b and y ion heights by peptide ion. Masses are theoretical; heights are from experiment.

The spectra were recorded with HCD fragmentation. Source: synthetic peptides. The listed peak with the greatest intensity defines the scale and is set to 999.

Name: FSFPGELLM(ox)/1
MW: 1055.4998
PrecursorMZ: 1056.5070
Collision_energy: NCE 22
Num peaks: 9
166.053 10 y1
279.137 10 y2
392.221 40 y3
521.264 20 y4
665.293 80 b6
675.338 999 y6
778.377 180 b7
822.407 260 y7
891.461 230 b8

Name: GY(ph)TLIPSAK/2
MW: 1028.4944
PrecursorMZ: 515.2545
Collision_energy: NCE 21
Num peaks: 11
147.113 20 y1
218.150 10 y2
301.058 170 b2
305.182 20 y3
402.106 200 b3
402.235 999 y4
515.190 190 b4
515.319 110 y5
628.274 300 b5
628.403 110 y6
729.451 170 y7

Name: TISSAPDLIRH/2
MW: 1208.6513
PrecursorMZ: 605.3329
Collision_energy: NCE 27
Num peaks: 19
156.077 150 y1
215.139 549 b2
302.171 130 b3
312.178 80 y2
375.716 160 y6^2
389.203 30 b4
411.235 70 y7^2
425.262 30 y3
454.751 50 y8^2
460.240 70 b5
498.267 480 y9^2
538.346 80 y4
554.809 50 y10^2
653.373 30 y5
750.426 979 y6
821.463 140 y7
908.495 170 y8
995.527 999 y9
1054.589 50 b10